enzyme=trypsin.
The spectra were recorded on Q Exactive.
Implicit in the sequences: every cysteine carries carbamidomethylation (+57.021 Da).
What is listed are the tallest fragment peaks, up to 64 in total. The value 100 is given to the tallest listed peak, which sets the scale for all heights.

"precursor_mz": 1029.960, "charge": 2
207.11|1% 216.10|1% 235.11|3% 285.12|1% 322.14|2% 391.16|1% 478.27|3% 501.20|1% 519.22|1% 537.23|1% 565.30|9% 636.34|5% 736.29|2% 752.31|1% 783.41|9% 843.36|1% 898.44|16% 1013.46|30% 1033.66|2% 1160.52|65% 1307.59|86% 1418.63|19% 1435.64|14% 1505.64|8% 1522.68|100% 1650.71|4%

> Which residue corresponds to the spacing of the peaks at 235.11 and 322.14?
Here the gap is 87.03, a match for serine (S) with its residue mass of 87.03.

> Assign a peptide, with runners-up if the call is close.
YASSQSQFFDDFASSMIK - confident, 99%

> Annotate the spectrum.
a2 at 207.11; int SQ at 216.10; b2 at 235.11; b3 at 322.14; b4-18 at 391.16; y4 at 478.27; b5-18 at 519.22; b5 at 537.23; y5 at 565.30; y6 at 636.34; y7 at 783.41; y8 at 898.44; y9 at 1013.46; y10 at 1160.52; y11 at 1307.59; y12-17 at 1418.63; y13 at 1522.68

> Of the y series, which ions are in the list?
y4, y5, y6, y7, y8, y9, y10, y11 and y13.

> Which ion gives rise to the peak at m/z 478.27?
The peak at m/z 478.27 belongs to y4, i.e. the last 4 residues (SMIK), charge 1+.

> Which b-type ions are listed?
b2, b3 and b5.